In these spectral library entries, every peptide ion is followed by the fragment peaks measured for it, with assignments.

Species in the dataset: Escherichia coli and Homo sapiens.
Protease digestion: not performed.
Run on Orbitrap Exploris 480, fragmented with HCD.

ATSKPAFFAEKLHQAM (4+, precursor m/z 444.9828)
110.0603 (Intensität 6)
110.0714 (Intensität 16) <immonium H>
120.0810 (Intensität 65) <immonium F>
127.0868 (Intensität 5)
129.1025 (Intensität 100)
132.1021 (Intensität 10)
133.0320 (Intensität 4)
136.0759 (Intensität 13)
141.1025 (Intensität 9)
145.0974 (Intensität 16) <a2>
149.0452 (Intensität 6)
150.0586 (Intensität 16) <y1>
161.0921 (Intensität 4)
165.0549 (Intensität 4)
167.0198 (Intensität 10)
167.0558 (Intensität 4)
169.0974 (Intensität 20)
173.0923 (Intensität 13) <b2>
182.0798 (Intensität 4)
191.1180 (Intensität 5)
198.1238 (Intensität 5)
216.1345 (Intensität 14)
221.0964 (Intensität 6) <y2>
316.1661 (Intensität 11) <internal PAF>
331.1437 (Intensität 5) <y3-H2O>
341.0180 (Intensität 14)
359.0290 (Intensität 40)
373.2573 (Intensität 8)
422.2589 (Intensität 4)
429.0883 (Intensität 8)
430.7729 (Intensität 15)
434.5176 (Intensität 6)
434.7698 (Intensität 9)
464.2371 (Intensität 6) <y8++>
486.2104 (Intensität 7) <y4>
526.2965 (Intensität 5)
537.7747 (Intensität 5) <y9++>
538.2839 (Intensität 4)
540.2941 (Intensität 5)
556.0031 (Intensität 6)
556.3329 (Intensität 9)
561.3134 (Intensität 5)
561.8148 (Intensität 10)
569.3890 (Intensität 5)
575.8119 (Intensität 5)
579.3294 (Intensität 5)
585.3112 (Intensität 9)
597.3506 (Intensität 4)
611.3069 (Intensität 4) <y10++>
620.8292 (Intensität 6)
632.3416 (Intensität 5)
679.3712 (Intensität 6)
686.8427 (Intensität 5) <y12-NH3++>
695.3533 (Intensität 20) <y12++>
703.3796 (Intensität 4) <b7>
707.3854 (Intensität 7)
726.3929 (Intensität 4)
727.3940 (Intensität 7) <y6>
778.4230 (Intensität 4)
856.4370 (Intensität 7) <y7>
927.4733 (Intensität 11) <y8>
1041.5514 (Intensität 5)
1074.5437 (Intensität 7) <y9>
1221.6169 (Intensität 4) <y10>
Estimated probability: 99%

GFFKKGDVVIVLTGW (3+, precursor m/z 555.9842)
110.0714 (Intensität 12)
120.0808 (Intensität 52) <immonium F>
129.1023 (Intensität 24)
130.0652 (Intensität 8)
132.0808 (Intensität 9)
132.1010 (Intensität 4)
133.0859 (Intensität 8)
134.9935 (Intensität 6)
136.0757 (Intensität 29)
146.0599 (Intensität 6)
155.0807 (Intensität 4)
159.0770 (Intensität 4)
159.0917 (Intensität 39) <immonium W>
165.0546 (Intensität 12)
167.0193 (Intensität 8)
177.1014 (Intensität 22) <a2>
182.0813 (Intensität 21)
185.1649 (Intensität 18)
187.0856 (Intensität 6) <b2-H2O>
187.1434 (Intensität 4)
188.0706 (Intensität 100)
197.1283 (Intensität 6)
199.1432 (Intensität 3)
201.1216 (Intensität 4)
205.0973 (Intensität 72) <b2>
213.1598 (Intensität 17)
215.1392 (Intensität 7)
216.1143 (Intensität 12)
244.1085 (Intensität 11) <y2-H2O>
262.1187 (Intensität 50) <y2>
283.1288 (Intensität 7)
296.1950 (Intensität 4)
363.1661 (Intensität 6) <y3>
475.7766 (Intensität 9)
489.7755 (Intensität 8) <b9++>
499.2788 (Intensität 3)
518.6401 (Intensität 30)
523.8011 (Intensität 4)
525.3071 (Intensität 4)
532.3190 (Intensität 16)
539.3098 (Intensität 7)
546.3176 (Intensität 16) <b10++>
581.8527 (Intensität 9)
595.8536 (Intensität 10) <b11++>
647.3449 (Intensität 4)
740.4653 (Intensität 5)
774.4506 (Intensität 6)
775.4420 (Intensität 4)
780.3961 (Intensität 4) <b7>
784.4048 (Intensität 6)
879.4694 (Intensität 9) <b8>
887.5381 (Intensität 7)
888.5105 (Intensität 3)
946.4601 (Intensität 5)
947.4952 (Intensität 4)
975.4949 (Intensität 6)
978.5403 (Intensität 17) <b9>
980.5351 (Intensität 5)
992.5497 (Intensität 5)
1035.5494 (Intensität 3)
1077.5974 (Intensität 5)
1091.6241 (Intensität 16) <b10>
1190.6951 (Intensität 7) <b11>
1192.6860 (Intensität 4)
Estimated probability: 99%

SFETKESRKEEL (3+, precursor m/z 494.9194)
110.0713 (Intensität 3)
120.0808 (Intensität 16) <immonium F>
129.1023 (Intensität 19)
132.1019 (Intensität 6) <y1>
155.0697 (Intensität 3)
159.1127 (Intensität 2)
162.0912 (Intensität 4)
171.0476 (Intensität 2)
185.0925 (Intensität 1)
205.0347 (Intensität 2)
207.1128 (Intensität 100) <a2>
213.0870 (Intensität 1)
230.1503 (Intensität 3) <internal TK>
235.1078 (Intensität 15) <b2>
243.1336 (Intensität 5) <y2-H2O>
249.1233 (Intensität 3) <internal FE-CO>
277.1173 (Intensität 3) <internal FE>
364.1504 (Intensität 2) <b3>
381.2119 (Intensität 6) <y6++>
410.8817 (Intensität 3)
421.2293 (Intensität 2)
430.2367 (Intensität 1)
445.7318 (Intensität 1) <y7++>
465.9091 (Intensität 8) <y11+++>
470.2267 (Intensität 2)
476.7455 (Intensität 2)
485.7506 (Intensität 5)
488.9165 (Intensität 2) <p-H2O+++>
501.2723 (Intensität 2) <y8-NH3++>
503.7634 (Intensität 4)
509.7799 (Intensität 10) <y8++>
536.2757 (Intensität 2)
537.2988 (Intensität 1)
541.2682 (Intensität 2)
550.2722 (Intensität 8)
551.2938 (Intensität 4) <y9-H2O++>
559.2787 (Intensität 10)
560.3033 (Intensität 28) <y9++>
568.2849 (Intensität 5)
592.8170 (Intensität 2)
601.8224 (Intensität 2)
602.8079 (Intensität 2)
606.8143 (Intensität 6)
611.8085 (Intensität 1) <b10++>
612.3090 (Intensität 2) <b10++ 13C>
615.8200 (Intensität 39) <y10-H2O++>
624.8250 (Intensität 43) <y10++>
630.3166 (Intensität 3)
632.8116 (Intensität 2)
641.8150 (Intensität 2)
648.8450 (Intensität 3)
676.3275 (Intensität 6) <b11++>
685.3337 (Intensität 7)
689.3506 (Intensität 2) <y11-H2O++>
698.3588 (Intensität 12) <y11++>
722.3365 (Intensität 2) <b6>
759.3607 (Intensität 4)
761.4169 (Intensität 8) <y6>
859.4644 (Intensität 2)
872.4526 (Intensität 2) <y7-H2O>
890.4579 (Intensität 15) <y7>
988.5102 (Intensität 2)
1018.5535 (Intensität 4) <y8>
1119.5956 (Intensität 1) <y9>
Estimated probability: 99%

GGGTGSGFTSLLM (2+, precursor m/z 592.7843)
110.0713 (Intensität 7)
120.0809 (Intensität 14) <immonium F>
129.1023 (Intensität 12)
133.0318 (Intensität 27)
136.0755 (Intensität 7)
150.0583 (Intensität 100) <y1>
159.0765 (Intensität 3) <internal GT>
172.0722 (Intensität 3) <b3>
173.1282 (Intensität 5) <internal SL-CO>
199.1808 (Intensität 4) <internal LL-CO>
201.1232 (Intensität 8) <internal SL>
227.1759 (Intensität 5) <internal LL>
245.1249 (Intensität 4) <a4>
255.1096 (Intensität 3) <b4-H2O>
263.1423 (Intensität 46) <y2>
273.1192 (Intensität 6) <b4>
284.1614 (Intensität 7) <internal TSL-H2O>
302.1712 (Intensität 4) <internal TSL>
312.1304 (Intensität 3) <b5-H2O>
375.1662 (Intensität 3)
378.1608 (Intensität 3)
381.1508 (Intensität 3)
387.1606 (Intensität 7)
392.0754 (Intensität 6)
396.1720 (Intensität 4)
399.1619 (Intensität 8) <b6-H2O>
432.1880 (Intensität 3)
438.1888 (Intensität 3)
450.1978 (Intensität 4)
456.1817 (Intensität 6) <b7-H2O>
512.2444 (Intensität 3)
530.0546 (Intensität 3)
546.2334 (Intensität 3)
575.2740 (Intensität 4)
585.2429 (Intensität 4)
603.2518 (Intensität 14) <b8-H2O>
621.2595 (Intensität 6) <b8>
632.3068 (Intensität 5)
686.2844 (Intensität 5)
689.3328 (Intensität 3)
704.3005 (Intensität 10) <b9-H2O>
716.3381 (Intensität 3)
722.3159 (Intensität 4) <b9>
755.3077 (Intensität 5)
772.3718 (Intensität 4)
773.3217 (Intensität 21)
774.3054 (Intensität 6)
790.3794 (Intensität 3)
791.3307 (Intensität 26) <b10-H2O>
809.3369 (Intensität 8) <b10>
841.3893 (Intensität 4)
851.3774 (Intensität 3)
858.4182 (Intensität 3)
860.3953 (Intensität 5)
868.3897 (Intensität 9)
876.4103 (Intensität 6)
877.4305 (Intensität 4)
886.4067 (Intensität 21)
887.3965 (Intensität 10)
894.4435 (Intensität 4) <y9-H2O>
904.4142 (Intensität 27) <b11-H2O>
922.4235 (Intensität 9) <b11>
999.4913 (Intensität 4)
1017.5094 (Intensität 5) <b12-H2O>
Estimated probability: 99%